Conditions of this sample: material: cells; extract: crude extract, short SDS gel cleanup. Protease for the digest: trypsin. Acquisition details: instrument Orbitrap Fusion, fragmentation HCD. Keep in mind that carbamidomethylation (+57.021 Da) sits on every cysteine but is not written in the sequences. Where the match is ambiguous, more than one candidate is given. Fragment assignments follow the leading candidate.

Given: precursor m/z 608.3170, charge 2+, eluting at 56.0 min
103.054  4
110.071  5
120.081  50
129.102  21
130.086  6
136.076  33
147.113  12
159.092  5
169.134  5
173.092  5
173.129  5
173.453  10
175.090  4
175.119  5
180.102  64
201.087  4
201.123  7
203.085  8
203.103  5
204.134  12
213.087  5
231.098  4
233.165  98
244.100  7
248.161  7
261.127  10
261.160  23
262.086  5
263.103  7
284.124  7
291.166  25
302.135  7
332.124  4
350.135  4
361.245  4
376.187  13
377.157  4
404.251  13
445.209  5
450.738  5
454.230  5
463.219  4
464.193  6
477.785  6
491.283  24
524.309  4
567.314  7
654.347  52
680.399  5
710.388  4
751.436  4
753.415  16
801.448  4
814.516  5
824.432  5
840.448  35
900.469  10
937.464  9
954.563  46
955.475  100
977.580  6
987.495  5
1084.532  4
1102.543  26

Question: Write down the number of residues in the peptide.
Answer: A total of 11 residues.

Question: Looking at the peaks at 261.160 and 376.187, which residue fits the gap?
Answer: The residue matching the gap of 115.027 is aspartate (D), residue mass 115.027.

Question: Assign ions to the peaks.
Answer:
* 120.081 = immonium F
* 129.102 = y1-H2O
* 130.086 = y1-NH3
* 136.076 = immonium Y
* 147.113 = y1
* 173.129 = internal-SL-CO
* 201.123 = internal-SL
* 204.134 = y2
* 233.165 = a2
* 261.160 = b2
* 263.103 = internal-FD
* 284.124 = internal-DSV-H2O
* 291.166 = y3
* 302.135 = internal-DSV
* 332.124 = internal-FDS-H2O
* 350.135 = internal-FDS
* 376.187 = b3
* 404.251 = y4
* 445.209 = b4-H2O
* 463.219 = b4
* 491.283 = y5
* 654.347 = y6
* 753.415 = y7
* 840.448 = y8
* 937.464 = y9-H2O
* 955.475 = y9
* 1084.532 = y10-H2O
* 1102.543 = y10

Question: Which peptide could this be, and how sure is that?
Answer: LFDSVYSLSGK - 99%

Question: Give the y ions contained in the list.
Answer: y1, y2, y3, y4, y5, y6, y7, y8, y9 and y10.

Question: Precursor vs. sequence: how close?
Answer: We calculate m/z 608.3164, so the error is +0.9 ppm.